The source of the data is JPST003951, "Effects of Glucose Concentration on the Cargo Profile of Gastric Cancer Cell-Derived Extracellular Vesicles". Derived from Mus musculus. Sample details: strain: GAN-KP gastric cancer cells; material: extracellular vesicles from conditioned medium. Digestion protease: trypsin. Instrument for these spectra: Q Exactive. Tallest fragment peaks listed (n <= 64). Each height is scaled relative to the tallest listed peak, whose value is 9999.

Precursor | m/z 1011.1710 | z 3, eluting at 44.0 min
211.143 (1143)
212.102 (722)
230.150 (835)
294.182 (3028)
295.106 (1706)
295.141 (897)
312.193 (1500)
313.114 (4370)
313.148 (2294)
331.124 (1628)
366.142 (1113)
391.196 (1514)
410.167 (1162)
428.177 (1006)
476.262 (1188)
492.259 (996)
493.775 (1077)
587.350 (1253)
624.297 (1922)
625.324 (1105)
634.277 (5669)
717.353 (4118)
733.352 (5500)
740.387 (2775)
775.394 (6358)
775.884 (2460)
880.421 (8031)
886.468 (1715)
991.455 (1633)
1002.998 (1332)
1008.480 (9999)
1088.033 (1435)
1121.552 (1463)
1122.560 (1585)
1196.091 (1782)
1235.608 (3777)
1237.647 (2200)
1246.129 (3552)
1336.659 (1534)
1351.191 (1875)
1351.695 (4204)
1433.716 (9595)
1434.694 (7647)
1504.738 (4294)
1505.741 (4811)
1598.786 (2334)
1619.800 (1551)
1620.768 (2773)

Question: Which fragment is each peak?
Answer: 211.143 [int PL], 212.102 [int NP], 230.150 [int TK], 294.182 [int PLT-H2O], 312.193 [int PLT], 313.114 [b3-H2O], 331.124 [b3], 391.196 [y3], 410.167 [b4-H2O], 428.177 [b4], 624.297 [b6-H2O], 634.277 [y5], 717.353 [y12²⁺], 733.352 [y6], 880.421 [y7], 991.455 [y8-NH3], 1008.480 [y8], 1121.552 [y9], 1122.560 [y9 13C], 1235.608 [y10], 1246.129 [y22²⁺], 1336.659 [y11], 1351.191 [y24²⁺], 1351.695 [y24²⁺ 13C], 1433.716 [y12], 1504.738 [y13], 1505.741 [y13 13C], 1598.786 [b15]

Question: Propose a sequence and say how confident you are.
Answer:
  ESNPLTAQQTTKLDAPTNLQFVNETDR (99%)

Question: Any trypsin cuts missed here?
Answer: 1, on the C-terminal side of K12.

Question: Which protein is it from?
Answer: Fibronectin (Fn1, P11276), residues 984 to 1010.